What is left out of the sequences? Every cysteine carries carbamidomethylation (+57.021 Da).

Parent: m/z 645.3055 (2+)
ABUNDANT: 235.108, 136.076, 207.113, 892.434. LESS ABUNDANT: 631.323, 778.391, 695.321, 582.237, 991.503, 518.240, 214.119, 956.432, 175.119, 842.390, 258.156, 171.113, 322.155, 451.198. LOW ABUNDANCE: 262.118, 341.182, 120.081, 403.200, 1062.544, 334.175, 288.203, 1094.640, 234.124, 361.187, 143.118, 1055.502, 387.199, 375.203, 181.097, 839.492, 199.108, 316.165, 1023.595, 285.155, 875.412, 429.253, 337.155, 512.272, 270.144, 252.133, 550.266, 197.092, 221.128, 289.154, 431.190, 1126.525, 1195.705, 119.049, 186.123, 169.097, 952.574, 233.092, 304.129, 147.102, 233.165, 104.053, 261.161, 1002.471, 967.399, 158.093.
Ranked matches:
  YAVNFLMEM[+15.9949]R [99%]
PTMs: oxidation on M9 | Calculated monoisotopic mass: 1288.5944 Da | Error: +1.6 ppm | Matched intensity: 85% | Bond coverage: 8 of 9 | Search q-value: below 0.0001 | Protein: Flagellar associated protein (CHLRE_14g614850v5, A0A2K3CXH6) | Residues: 1716-1725 | Observed mass: 1288.596 Da
Annotated peaks:
m/z 175.12: y1+
m/z 322.16: y2+
m/z 451.20: y3+
m/z 582.24: y4+
m/z 695.32: y5+
m/z 842.39: y6+
m/z 956.43: y7+
m/z 1055.50: y8+
m/z 235.11: b2+
m/z 334.18: b3+
m/z 158.09: y1-NH3+
m/z 258.16: y2-CH4SO+
m/z 387.20: y3-CH4SO+
m/z 518.24: y4-CH4SO+
m/z 631.32: y5-CH4SO+
m/z 778.39: y6-CH4SO+
m/z 892.43: y7-CH4SO+
m/z 991.50: y8-CH4SO+
m/z 1062.54: y9-CH4SO+
m/z 316.17: b3-H2O+
m/z 431.19: b4-NH3+
m/z 207.11: a2+
m/z 143.12: AV-CO internal
m/z 171.11: AV internal
m/z 186.12: VN-CO internal
m/z 214.12: VN internal
m/z 233.17: FL-CO internal
m/z 234.12: NF-CO internal
m/z 261.16: FL internal
m/z 262.12: NF internal
m/z 285.16: AVN internal
m/z 361.19: VNF internal
m/z 375.20: NFL internal
m/z 104.05: immonium M
m/z 120.08: immonium F
m/z 136.08: immonium Y

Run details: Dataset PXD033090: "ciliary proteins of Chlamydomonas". The sample originates from Chlamydomonas reinhardtii. The digesting enzyme was trypsin. Fragmentation was carried out by HCD, with Q Exactive HF as the instrument.